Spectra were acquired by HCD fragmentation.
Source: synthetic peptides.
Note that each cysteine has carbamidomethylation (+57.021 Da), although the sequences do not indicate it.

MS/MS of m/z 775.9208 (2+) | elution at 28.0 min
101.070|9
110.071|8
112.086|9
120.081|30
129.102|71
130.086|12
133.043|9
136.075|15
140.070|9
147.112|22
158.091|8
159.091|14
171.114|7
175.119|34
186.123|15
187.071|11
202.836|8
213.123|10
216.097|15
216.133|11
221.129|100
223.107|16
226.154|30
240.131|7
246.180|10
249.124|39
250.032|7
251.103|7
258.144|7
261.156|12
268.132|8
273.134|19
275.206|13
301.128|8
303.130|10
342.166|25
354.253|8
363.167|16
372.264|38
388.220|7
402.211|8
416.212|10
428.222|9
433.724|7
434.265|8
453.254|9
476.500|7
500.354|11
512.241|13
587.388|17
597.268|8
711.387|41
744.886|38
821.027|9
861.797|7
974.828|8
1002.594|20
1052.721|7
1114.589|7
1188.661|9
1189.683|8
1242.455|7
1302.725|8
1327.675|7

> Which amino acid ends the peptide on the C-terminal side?
Lysine, written K.

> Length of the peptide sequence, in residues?
The peptide has 13 residues.

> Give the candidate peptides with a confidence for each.
TFNWSTNLSKPKK
Certainty: confident

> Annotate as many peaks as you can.
120.08 immonium F
129.10 y1-H2O
130.09 y1-NH3
147.11 y1
159.09 immonium W
221.13 a2
249.12 b2
275.21 y2
303.13 internal-STN
354.25 y3-H2O
363.17 b3
372.26 y3
416.21 internal-STNL
500.35 y4
587.39 y5
1002.59 y9
1188.66 y10
1302.73 y11

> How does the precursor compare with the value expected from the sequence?
We calculate m/z 775.9199, so the error is +1.1 ppm.

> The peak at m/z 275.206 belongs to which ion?
The peak at m/z 275.206 is assigned to y2, which represents the last 2 residues (KK), charge 1+.

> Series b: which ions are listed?
b2 and b3.